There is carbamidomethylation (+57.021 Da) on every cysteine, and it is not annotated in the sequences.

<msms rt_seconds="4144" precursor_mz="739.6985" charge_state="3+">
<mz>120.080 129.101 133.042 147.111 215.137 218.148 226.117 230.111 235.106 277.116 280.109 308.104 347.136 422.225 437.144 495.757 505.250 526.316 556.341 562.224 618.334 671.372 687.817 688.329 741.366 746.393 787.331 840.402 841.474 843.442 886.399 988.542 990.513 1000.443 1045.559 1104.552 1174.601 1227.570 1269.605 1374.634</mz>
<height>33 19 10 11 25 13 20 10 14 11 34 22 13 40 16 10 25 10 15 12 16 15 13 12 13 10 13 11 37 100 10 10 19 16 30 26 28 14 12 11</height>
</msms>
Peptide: KEGSCPQVNINFPQLGLCR
How sure: 0.99
Mods: only the fixed ones
Precursor error: -4.2 ppm
Matched intensity: 51%
Protein: WAP four-disulfide core domain protein 2 (WFDC2, Q14508)
Measured neutral mass: 2216.074 Da
Order not fixed by the main ion series: K1-C5, P6-Q7, G16-R19
Annotation:
* 505.250 = y(4)
* 618.334 = y(5)
* 746.393 = y(6)
* 843.442 = y(7)
* 422.225 = y(7)^2+
* 990.513 = y(8)
* 495.757 = y(8)^2+
* 1104.552 = y(9)
* 562.224 = b(5)
* 787.331 = b(7)
* 886.399 = b(8)
* 1000.443 = b(9)
* 1227.570 = b(11)
* 1374.634 = b(12)
* 687.817 = b(12)^2+
* 226.117 = int PQ
* 120.080 = immonium F
* 133.042 = immonium C(cam)

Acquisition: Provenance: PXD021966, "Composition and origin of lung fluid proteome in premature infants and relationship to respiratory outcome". The sample derives from Homo sapiens. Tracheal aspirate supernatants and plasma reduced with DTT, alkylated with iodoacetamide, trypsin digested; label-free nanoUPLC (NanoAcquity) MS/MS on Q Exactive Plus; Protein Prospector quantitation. The sample: material: tracheal aspirate; clinical group: intubated premature infant with lung injury. For digestion, trypsin was used. Fragmentation by HCD.